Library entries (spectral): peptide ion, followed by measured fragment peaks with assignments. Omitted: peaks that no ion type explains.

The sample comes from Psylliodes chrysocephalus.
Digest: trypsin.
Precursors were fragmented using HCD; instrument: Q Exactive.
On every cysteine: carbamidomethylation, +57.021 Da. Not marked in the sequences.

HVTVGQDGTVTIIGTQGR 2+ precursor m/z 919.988
175.1188 | 85 y1
209.1397 | 751 a2
232.1432 | 31 y2
237.1345 | 1000 b2
272.1616 | 21 int. IGT
320.1734 | 47 b3-H2O
338.1816 | 211 b3
360.1975 | 21 y3
409.2559 | 25 a4
419.2386 | 168 b4-H2O
437.2503 | 122 b4
494.2736 | 56 b5
518.2677 | 206 y5
622.3320 | 75 b6
631.3516 | 126 y6
737.3589 | 142 b7
744.4365 | 61 y7
845.4822 | 152 y8
895.4302 | 19 b9
910.9818 | 318 prec-H2O++
944.5536 | 69 y9
994.4942 | 57 b10
1045.5968 | 20 y10
1102.6222 | 257 y11
1190.6183 | 19 b12-H2O
1208.6288 | 41 b12
1217.6493 | 162 y12
1321.7013 | 58 b13
1345.7018 | 97 y13
1402.7272 | 382 y14
1501.7999 | 179 y15
1584.8452 | 22 y16-H2O
1602.8447 | 819 y16
1701.9167 | 47 y17
ID confidence: very strong, 99%

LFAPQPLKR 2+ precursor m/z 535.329
84.0450 | 55 imm Q-NH3
84.0814 | 93 imm K-NH3
86.0969 | 586 imm L/I
101.0713 | 119 imm Q
120.0809 | 300 imm F
141.1021 | 42 int. AP-CO
169.0975 | 23 int. AP
175.1187 | 251 y1
198.1233 | 52 int. PQ-CO
226.1184 | 319 int. PQ
233.1646 | 812 a2
242.1857 | 222 int. LK
261.1594 | 1000 b2
312.6947 | 88 y5-NH3++
332.1962 | 168 b3
369.7341 | 875 y6++
405.2526 | 572 y7++
478.7856 | 135 y8++
513.3502 | 518 y4
641.4139 | 83 y5
738.4627 | 896 y6
809.4985 | 421 y7
ID confidence: very strong, 98%